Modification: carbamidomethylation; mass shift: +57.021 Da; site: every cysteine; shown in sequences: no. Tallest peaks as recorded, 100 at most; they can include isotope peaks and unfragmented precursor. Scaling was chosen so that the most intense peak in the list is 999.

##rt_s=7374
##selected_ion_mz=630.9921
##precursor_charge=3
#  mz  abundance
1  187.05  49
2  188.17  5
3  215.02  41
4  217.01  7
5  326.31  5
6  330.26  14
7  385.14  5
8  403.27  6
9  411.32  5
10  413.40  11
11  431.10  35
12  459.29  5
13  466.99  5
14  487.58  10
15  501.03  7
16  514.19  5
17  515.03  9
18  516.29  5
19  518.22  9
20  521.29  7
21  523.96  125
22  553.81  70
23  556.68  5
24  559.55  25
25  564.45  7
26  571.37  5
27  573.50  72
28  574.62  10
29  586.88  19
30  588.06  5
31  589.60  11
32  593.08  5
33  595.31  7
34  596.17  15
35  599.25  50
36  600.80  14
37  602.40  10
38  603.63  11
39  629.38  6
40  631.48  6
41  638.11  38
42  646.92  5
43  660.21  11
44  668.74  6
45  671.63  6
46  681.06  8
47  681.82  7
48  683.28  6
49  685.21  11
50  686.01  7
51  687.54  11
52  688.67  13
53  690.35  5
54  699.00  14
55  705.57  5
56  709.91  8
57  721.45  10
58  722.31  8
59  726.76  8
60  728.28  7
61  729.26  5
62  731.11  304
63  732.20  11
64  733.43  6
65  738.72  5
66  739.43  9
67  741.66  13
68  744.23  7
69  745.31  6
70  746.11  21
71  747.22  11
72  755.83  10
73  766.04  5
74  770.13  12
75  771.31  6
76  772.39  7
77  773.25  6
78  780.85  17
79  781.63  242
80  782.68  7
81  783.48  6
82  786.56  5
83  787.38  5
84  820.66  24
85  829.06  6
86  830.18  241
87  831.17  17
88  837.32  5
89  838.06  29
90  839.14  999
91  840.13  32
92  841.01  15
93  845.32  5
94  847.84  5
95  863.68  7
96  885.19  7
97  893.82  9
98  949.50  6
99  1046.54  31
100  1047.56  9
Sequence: DVDTWEVPEVFKWLK
How sure: 99%
Modified residues: none
Formula: C91H131N19O25
Monoisotopic mass: 1889.9564 Da
Bonds covered: 7 of 14
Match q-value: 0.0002
Species: Schizosaccharomyces pombe
Observed mass: 1889.954 Da
Order taken from the database: D1-V2, P8-E9, V10-K15
Ions assigned: y(6) at 820.66, y(8) at 1046.54, y(8)^2+ at 523.96, y(9)^2+ at 573.50, y(10)^2+ at 638.11, y(11)^2+ at 731.11, y(12)^2+ at 781.63, y(13)^2+ at 839.14, b(2) at 215.02, b(4) at 431.10, b(6) at 746.11, y(13)-H2O^2+ at 830.18, b(5)-H2O at 599.25, a(2) at 187.05, b(6) M+1 at 747.22, y(8) M+1 at 1047.56

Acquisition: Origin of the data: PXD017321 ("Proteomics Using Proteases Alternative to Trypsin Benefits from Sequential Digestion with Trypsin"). The sample was sourced from Schizosaccharomyces pombe OY26. Recorded for this sample: strain: oy26; material: whole cell lysate; extract: in-gel digest with AspN. Enzyme: Asp-N. Fragmentation by CID; spectra measured on LTQ Orbitrap Elite. Fragment masses are of low resolution, good to about 0.5 m/z.